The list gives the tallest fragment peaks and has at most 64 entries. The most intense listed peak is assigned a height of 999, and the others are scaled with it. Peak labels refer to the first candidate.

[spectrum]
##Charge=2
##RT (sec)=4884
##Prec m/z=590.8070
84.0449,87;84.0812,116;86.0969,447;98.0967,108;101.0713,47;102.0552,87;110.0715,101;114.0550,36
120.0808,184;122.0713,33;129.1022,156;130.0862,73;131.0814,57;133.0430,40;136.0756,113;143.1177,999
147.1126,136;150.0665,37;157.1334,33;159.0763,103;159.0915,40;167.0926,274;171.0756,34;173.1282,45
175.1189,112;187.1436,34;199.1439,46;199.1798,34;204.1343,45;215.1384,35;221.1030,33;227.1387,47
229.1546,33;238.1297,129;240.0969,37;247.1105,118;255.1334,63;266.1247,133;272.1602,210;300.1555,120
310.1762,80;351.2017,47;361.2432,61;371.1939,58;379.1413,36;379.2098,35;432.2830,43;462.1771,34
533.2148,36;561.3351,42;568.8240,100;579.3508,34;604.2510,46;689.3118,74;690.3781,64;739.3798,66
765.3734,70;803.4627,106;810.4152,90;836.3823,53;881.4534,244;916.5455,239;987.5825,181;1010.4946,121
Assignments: 84.0449 is imm E-H2O, 84.0812 is imm K-NH3, 86.0969 is imm L/I, 102.0552 is imm E, 120.0808 is imm F, 129.1022 is y1-H2O, 130.0862 is y1-NH3, 133.0430 is imm C(cam), 143.1177 is a1, 147.1126 is y1, 187.1436 is internal-TI-CO, 215.1384 is internal-TI, 272.1602 is a2, 300.1555 is b2, 361.2432 is y3, 371.1939 is b3, 379.1413 is internal-AC(+57.02)F, 432.2830 is y4, 561.3351 is y5-H2O, 579.3508 is y5, 739.3798 is y6, 810.4152 is y7, 881.4534 is y8, 1010.4946 is y9
Peptide: (+57.02)-IEAAC(+57.02)FATIK, 85%
Chemical formula: C52H85N13O16S; Calculated monoisotopic mass: 1179.5958 Da; Precursor error: +3.1 ppm; Explained intensity: 54%; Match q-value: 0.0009; Protein match: Isocitrate dehydrogenase [NAD] subunit alpha, mitochondrial (Idh3a, Q9D6R2); Location: 327-336; Organism: Mus musculus; Residues whose order the peaks leave open: T8-I9

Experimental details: In terms of species, the sample is from Mus musculus. The sample was digested using trypsin. MS2 spectra: HCD, acquired on Q Exactive Plus.